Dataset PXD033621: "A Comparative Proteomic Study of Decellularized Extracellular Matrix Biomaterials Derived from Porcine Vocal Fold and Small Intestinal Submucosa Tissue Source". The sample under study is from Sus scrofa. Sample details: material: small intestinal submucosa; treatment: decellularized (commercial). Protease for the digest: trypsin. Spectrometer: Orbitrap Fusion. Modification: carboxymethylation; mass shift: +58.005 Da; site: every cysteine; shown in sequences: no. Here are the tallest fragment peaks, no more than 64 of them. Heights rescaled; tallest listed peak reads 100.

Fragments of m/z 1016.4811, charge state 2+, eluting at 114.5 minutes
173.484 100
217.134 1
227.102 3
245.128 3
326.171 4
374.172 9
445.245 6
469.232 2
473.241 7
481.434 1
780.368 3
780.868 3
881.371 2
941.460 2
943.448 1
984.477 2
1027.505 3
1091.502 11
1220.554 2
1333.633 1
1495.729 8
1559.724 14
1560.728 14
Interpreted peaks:
| m/z | ion |
|---|---|
| 881.371 | y7 |
| 1091.502 | y9 |
| 1220.554 | y10 |
| 1333.633 | y11 |
| 1559.724 | y13 |
| 780.368 | y13++ |
| 245.128 | b2 |
| 374.172 | b3 |
| 473.241 | b4 |
| 941.460 | b8 |
| 1027.505 | y9-CH4SO |
| 1495.729 | y13-CH4SO |
| 217.134 | a2 |
| 445.245 | a4 |
| 326.171 | int. PEV |
| 469.232 | int. PELE |
| 780.868 | y13++ 13C |
| 1560.728 | y13 13C |
Peptide candidates:
- FPEVPELEPLGPM(ox)CPFR [very likely, 90%]
Bond coverage: 7 of 16; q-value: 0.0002; Measured neutral mass: 2030.948 Da; Order taken from the database: F1-P2, P5-E6, P9-L10, G11-R17